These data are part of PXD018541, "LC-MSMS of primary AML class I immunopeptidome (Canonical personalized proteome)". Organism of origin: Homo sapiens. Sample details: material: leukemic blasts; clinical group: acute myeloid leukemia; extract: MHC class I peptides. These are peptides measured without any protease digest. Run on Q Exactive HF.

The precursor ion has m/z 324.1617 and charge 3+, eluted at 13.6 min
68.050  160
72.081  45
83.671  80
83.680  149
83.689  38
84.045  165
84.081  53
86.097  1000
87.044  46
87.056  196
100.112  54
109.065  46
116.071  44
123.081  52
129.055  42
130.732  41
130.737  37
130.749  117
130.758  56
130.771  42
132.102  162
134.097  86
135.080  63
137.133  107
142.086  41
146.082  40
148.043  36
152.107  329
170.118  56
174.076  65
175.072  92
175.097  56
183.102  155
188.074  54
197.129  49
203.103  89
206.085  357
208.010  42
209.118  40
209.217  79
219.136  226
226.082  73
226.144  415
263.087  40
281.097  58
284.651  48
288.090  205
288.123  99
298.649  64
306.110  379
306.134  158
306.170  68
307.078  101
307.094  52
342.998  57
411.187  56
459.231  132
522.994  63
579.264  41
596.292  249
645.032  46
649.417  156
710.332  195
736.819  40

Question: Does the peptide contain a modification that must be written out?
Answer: None.

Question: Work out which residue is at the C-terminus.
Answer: It is leucine or isoleucine (L/I).

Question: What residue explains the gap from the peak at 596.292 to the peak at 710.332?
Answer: That is a gap of 114.040, so it matches asparagine (N) (residue mass 114.043).

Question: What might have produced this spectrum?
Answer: NRSTHNEL
Confidence: strong

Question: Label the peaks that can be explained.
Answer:
mz,ion
86.097,Imm-L/I
596.292,b5
87.056,a1
710.332,b6
84.045,Imm-E-H2O
132.102,y1
459.231,b4
298.649,b5^2+
411.187,b7-H2O^2+
579.264,b5-NH3

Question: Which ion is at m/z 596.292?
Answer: The identity of the m/z 596.292 peak is b5: the first 5 residues (NRSTH), charge 1+.

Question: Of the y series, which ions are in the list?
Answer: y1.

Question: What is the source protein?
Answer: Max-interacting protein 1 (MXI1, P50539), residues 68 to 75.